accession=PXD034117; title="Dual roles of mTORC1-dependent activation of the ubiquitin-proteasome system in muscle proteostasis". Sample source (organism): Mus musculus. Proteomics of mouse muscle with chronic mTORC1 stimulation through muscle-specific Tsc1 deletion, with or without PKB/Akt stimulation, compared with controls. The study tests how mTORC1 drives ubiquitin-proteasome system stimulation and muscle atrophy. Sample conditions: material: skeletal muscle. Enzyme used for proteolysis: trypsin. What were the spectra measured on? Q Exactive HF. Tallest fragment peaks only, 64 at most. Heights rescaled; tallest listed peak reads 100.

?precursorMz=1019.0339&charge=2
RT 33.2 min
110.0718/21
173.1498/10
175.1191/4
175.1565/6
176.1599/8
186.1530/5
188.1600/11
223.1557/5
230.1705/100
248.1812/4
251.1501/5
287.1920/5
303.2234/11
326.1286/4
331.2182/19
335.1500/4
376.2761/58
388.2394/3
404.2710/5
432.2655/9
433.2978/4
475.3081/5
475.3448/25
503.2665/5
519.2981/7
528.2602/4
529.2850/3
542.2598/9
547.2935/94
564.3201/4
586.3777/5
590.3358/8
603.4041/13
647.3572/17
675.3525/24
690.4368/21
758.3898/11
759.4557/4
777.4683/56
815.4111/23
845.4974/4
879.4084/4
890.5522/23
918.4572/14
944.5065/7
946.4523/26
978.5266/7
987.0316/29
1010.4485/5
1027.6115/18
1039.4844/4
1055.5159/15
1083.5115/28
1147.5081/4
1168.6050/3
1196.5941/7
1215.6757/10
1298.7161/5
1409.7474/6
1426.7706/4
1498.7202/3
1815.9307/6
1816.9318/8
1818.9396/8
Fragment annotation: 376.28 -> y1, 475.34 -> y2, 603.40 -> y3, 690.44 -> y4, 777.47 -> y5, 890.55 -> y6, 1027.61 -> y7, 1215.68 -> y9, 331.22 -> b1, 432.27 -> b2, 547.29 -> b3, 675.35 -> b4, 879.41 -> b6, 1010.45 -> b7, 1147.51 -> b8, 586.38 -> y3-NH3, 759.46 -> y5-H2O, 1298.72 -> y10-CH4SO, 1426.77 -> y11-CH4SO, 529.29 -> b3-H2O, 758.39 -> b5-CH4SO, 815.41 -> b6-CH4SO, 946.45 -> b7-CH4SO, 1083.51 -> b8-CH4SO, 1196.59 -> b9-CH4SO, 1498.72 -> b12-CH4SO, 303.22 -> a1, 404.27 -> a2, 519.30 -> a3, 647.36 -> a4, 987.03 -> prec-CH4SO 2+, 223.16 -> internal HI-CO, 251.15 -> internal HI, 326.13 -> internal GMH, 110.07 -> imm(H), 230.17 -> whole tag
Top hit: [TMT6plex]-TTDQM[Oxidation]GMHISSQVK[TMT6plex] - 99%
Precursor mass error: +4.7 ppm
Bonds covered: 13 of 13
Source protein: Titin (Ttn, A2ASS6)
Residues: 780-793
Protein's organism: Mus musculus
Observed mass: 2036.053 Da
Order not fixed by the main ion series: none